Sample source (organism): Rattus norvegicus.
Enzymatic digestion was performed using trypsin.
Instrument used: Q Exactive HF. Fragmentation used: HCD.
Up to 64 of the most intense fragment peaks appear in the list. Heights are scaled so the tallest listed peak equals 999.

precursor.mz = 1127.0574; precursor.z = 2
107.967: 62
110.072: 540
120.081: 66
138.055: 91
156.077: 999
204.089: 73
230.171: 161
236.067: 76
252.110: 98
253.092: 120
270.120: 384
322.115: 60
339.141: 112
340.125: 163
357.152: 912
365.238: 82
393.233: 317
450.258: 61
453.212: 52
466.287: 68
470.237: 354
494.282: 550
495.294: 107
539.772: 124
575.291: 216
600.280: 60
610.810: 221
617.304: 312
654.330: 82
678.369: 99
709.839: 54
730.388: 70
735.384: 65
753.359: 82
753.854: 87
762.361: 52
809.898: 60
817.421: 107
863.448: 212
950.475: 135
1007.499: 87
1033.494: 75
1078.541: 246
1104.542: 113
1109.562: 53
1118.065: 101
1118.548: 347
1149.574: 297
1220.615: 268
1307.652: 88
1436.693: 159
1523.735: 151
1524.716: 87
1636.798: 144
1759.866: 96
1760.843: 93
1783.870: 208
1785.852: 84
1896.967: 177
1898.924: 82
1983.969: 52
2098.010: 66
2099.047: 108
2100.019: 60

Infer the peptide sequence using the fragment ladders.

For precursor m/z 1127.0574 and charge 2+: neutral mass 2252.100 Da.

y series, reading in from the C-terminus, initial value water plus a proton (19.018):
y1 156.077: +137.059 = H
y2 270.120: +114.043 = N
y3 357.152: +87.032 = S
y4 470.237: +113.085 = L/I
y5 617.304: +147.067 = F
y6 730.388: +113.084 = L/I
y7 817.421: +87.033 = S
y9 1033.494: +216.073 = a gap that may be D + T, or E + S (this step gives no order)
y10 1104.542: +71.048 = A
The whole peptide (MH+) lies 1148.57 above the last y ion, matching a gap that this step does not resolve

The b ladder begins at 1.007 (a proton) and is read from the N-terminus:
b1 393.233: +392.226 = Y with the terminal +229.16
b2 494.282: +101.049 = T
b4 678.369: +184.087 = a gap that may be P + S (this step gives no order)
b5 735.384: +57.015 = G
b6 863.448: +128.064 = Q
b7 950.475: +87.027 = S
b8 1007.499: +57.024 = G
b9 1078.541: +71.042 = A
b10 1149.574: +71.033 = A
b11 1220.615: +71.041 = A
b12 1307.652: +87.037 = S
b13 1436.693: +129.041 = E
b14 1523.735: +87.042 = S
b16 1783.870: +260.135 = a gap that may be F + L/I, or L/I + M(+15.99), or P + Y (this step gives no order)
b17 1896.967: +113.097 = L/I
Gap from the last b ion to MH+ - H2O: 338.13 = a gap that this step does not resolve

These singly charged ions give only part of the sequence: [TMT6plex]-YT<gap 184.087>GQSGAAASESLFLSNH. Mass does not tell L from I, so L stands for either.

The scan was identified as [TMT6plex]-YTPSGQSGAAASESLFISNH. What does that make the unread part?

184.087 Da is PS, whose residues add up to 184.085.
The whole peptide comes to 2252.091 Da, against 2252.100 measured.

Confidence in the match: high
Annotation:
- 156.08: y1
- 270.12: y2
- 357.15: y3
- 470.24: y4
- 617.30: y5
- 730.39: y6
- 817.42: y7
- 1033.49: y9
- 1104.54: y10
- 393.23: b1
- 494.28: b2
- 678.37: b4
- 735.38: b5
- 863.45: b6
- 950.48: b7
- 1007.50: b8
- 1078.54: b9
- 1149.57: b10
- 1220.62: b11
- 1307.65: b12
- 1436.69: b13
- 1523.74: b14
- 1636.80: b15
- 1783.87: b16
- 1896.97: b17
- 1983.97: b18
- 2098.01: b19
- 252.11: y2-H2O
- 253.09: y2-NH3
- 339.14: y3-H2O
- 340.13: y3-NH3
- 453.21: y4-NH3
- 600.28: y5-NH3
- 365.24: a1
- 466.29: a2
- 1118.55: parent-NH3++
- 110.07: immonium H
- 120.08: immonium F
- 230.17: tag ion